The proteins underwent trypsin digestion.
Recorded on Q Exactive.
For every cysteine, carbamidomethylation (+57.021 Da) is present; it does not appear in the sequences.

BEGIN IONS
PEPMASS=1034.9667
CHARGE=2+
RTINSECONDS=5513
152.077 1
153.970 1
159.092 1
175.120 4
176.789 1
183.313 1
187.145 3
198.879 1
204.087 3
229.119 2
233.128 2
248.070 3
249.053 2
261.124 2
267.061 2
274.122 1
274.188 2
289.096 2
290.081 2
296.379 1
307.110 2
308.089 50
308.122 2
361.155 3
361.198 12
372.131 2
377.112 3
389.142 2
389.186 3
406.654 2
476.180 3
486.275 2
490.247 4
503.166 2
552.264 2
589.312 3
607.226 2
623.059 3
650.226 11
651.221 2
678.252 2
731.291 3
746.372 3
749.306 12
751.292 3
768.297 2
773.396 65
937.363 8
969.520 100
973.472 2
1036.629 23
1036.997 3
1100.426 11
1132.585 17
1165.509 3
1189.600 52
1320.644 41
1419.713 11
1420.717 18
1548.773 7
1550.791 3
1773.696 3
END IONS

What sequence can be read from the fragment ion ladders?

The uncharged mass of the precursor at m/z 1034.9667 (2+) is 2067.919 Da.

y series, C-terminal end first, starting from the mass of water plus a proton (19.018):
y1 175.120: +156.102 = R
y2 361.198: +186.078 = W
y3 490.247: +129.049 = E
y4 589.312: +99.065 = V
y6 773.396: +184.084 = possibly P + S (order not shown)
y8 969.520: +196.124 = possibly P + V (order not shown)
y9 1132.585: +163.065 = Y
y10 1189.600: +57.015 = G
y11 1320.644: +131.044 = M
y12 1419.713: +99.069 = V
y13 1548.773: +129.060 = E
From the last y ion to the intact peptide (MH+): 520.15 = residues left unassigned

b ladder, read from the N-terminal end, beginning with a proton (1.007):
b 274.122: +273.115 = possibly C(+57.02) + L/I, or S + W (order not shown)
b 361.155: +87.033 = S
b 650.226: +289.071 = possibly C(+57.02) + E (order not shown)
b 749.306: +99.080 = V
b 937.363: +188.057 = possibly G + M (order not shown)
b 1100.426: +163.063 = Y

Given the precursor mass, the b ion at 361.155 and the y ion at 1548.773 break bonds that are 160.01 apart: C(+57.02)

From these steps alone: [273.115]SCEVMGY[196.124][184.084]VEWR.

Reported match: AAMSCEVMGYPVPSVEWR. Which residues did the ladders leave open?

- AAM: calculated 273.115, observed 273.115
- PV: calculated 196.121, observed 196.124
- PS: calculated 184.085, observed 184.084
The peptide's calculated mass is 2067.922 Da.

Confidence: 99%
Fragment ions:
mz,ion
969.52,y8
773.40,y6
1189.60,y10
1320.64,y11
1420.72,y12 isotope
1132.59,y9
749.31,b7
361.20,y2
1419.71,y12
1100.43,b10
650.23,b6
937.36,b9
1548.77,y13
175.12,y1
490.25,y3
361.16,b4
731.29,b7-H2O
377.11,SCE internal
248.07,SC internal
476.18,SCEV internal
589.31,y4
290.08,CE internal
261.12,YP internal
229.12,EV internal
233.13,YP-CO internal
274.12,b3
159.09,imm(W)